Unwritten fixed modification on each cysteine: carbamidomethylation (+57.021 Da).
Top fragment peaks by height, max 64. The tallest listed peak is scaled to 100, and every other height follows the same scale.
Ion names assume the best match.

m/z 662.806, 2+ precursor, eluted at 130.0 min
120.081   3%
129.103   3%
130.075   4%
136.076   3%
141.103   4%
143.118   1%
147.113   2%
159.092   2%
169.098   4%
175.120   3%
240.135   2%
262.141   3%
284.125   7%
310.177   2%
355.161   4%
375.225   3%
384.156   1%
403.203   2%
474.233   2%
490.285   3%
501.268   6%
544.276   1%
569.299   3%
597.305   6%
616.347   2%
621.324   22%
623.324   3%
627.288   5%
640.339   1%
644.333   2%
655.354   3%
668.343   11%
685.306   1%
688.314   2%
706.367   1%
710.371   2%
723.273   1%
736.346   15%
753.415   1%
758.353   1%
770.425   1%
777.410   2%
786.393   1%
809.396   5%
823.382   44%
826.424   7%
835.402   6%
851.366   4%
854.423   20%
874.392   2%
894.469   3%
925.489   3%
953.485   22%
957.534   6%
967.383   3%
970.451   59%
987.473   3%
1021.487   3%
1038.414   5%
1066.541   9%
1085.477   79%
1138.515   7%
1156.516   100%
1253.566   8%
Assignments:
mz,ion
175.120,y1 +R
490.285,y4 +MLA
621.324,y5 +M
736.346,y6 +D
823.382,y7 +S
970.451,y8 +F
1085.477,y9 +D
1156.516,y10 +A
1253.566,y11 +P
627.288,y11^2
169.098,b2 +AP
240.135,b3 +A
355.161,b4 +D
1138.515,y10-18
141.103,a2
284.125,internal-PAD
120.081,immonium F
Sequence: APADFSDMMLAR
Chance of being right: 99%
Modified residues: none; Chemical formula: C56H89N15O18S2; Theoretical neutral mass: 1323.5951 Da; Species: Toxoplasma gondii; Observed mass: 1323.597 Da; Order taken from the database: M9-A11

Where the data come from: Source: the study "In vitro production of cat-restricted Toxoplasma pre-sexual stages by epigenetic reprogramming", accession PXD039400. Species in the dataset: Homo sapiens and Toxoplasma gondii RH. Experimental condition: strain: RH AP2XII-1 mAID / AP2XI-2 mAID; material: infected human foreskin fibroblast cells; genotype: AP2XII-1 and AP2XI-2 conditional double knockdown (auxin-inducible degron); treatment: indole-3-acetic acid (AP2 depletion); time: 48 h; medium: DMEM with 10% fetal bovine serum. The proteins underwent trypsin digestion. Data were collected on Q Exactive HF.